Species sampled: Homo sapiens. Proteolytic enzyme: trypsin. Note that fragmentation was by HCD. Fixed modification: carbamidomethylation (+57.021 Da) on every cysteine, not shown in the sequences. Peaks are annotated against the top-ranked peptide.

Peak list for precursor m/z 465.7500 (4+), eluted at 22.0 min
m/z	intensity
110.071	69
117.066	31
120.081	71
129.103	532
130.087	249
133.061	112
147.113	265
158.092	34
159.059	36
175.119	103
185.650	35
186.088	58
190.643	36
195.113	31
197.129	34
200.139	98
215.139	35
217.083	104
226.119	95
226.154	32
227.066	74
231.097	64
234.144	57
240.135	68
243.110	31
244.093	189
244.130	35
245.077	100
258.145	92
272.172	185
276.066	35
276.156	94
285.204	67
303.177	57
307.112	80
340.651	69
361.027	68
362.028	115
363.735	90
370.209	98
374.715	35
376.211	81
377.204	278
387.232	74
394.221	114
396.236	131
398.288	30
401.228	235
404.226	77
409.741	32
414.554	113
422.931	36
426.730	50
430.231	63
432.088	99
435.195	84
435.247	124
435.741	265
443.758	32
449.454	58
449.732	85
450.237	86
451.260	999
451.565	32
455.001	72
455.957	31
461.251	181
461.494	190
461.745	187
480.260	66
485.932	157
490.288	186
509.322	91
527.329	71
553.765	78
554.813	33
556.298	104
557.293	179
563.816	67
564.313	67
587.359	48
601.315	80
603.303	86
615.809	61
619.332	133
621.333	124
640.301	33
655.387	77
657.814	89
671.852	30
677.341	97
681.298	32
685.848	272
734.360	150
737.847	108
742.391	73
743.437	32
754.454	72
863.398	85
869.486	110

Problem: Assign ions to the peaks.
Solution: y1 (147.113), y2 (276.156), y3 (377.204), y4 (490.288), y5 (619.332), y6 (734.360), y7 (863.398), y9²⁺ (553.765), y10²⁺ (603.303), b2 (285.204), b3 (398.288), b4 (527.329), b5 (655.387), b6 (754.454), b7 (869.486), b7²⁺ (435.247), b9²⁺ (563.816), b9³⁺ (376.211), b10²⁺ (621.333), b10³⁺ (414.554), b11²⁺ (685.848), b12²⁺ (742.391), y1-H2O (129.103), y1-NH3 (130.087), y2-H2O (258.145), y5-H2O (601.315), b3-H2O²⁺ (190.643), b4-H2O (509.322), b7-NH3²⁺ (426.730), b9-H2O²⁺ (554.813), b11-NH3²⁺ (677.341), precursor-H2O⁴⁺ (461.251), precursor-NH3⁴⁺ (461.494), precursor-NH3⁴⁺ isotope (461.745), b9²⁺ isotope (564.313)

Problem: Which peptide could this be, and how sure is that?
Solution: RKIEQVDKEDEITEK
Reliability: 0.99

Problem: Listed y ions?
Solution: y1, y2, y3, y4, y5, y6, y7, y9 and y10.

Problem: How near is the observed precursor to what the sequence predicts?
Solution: Taking 465.7482 as the calculated m/z, the error equals +3.9 ppm.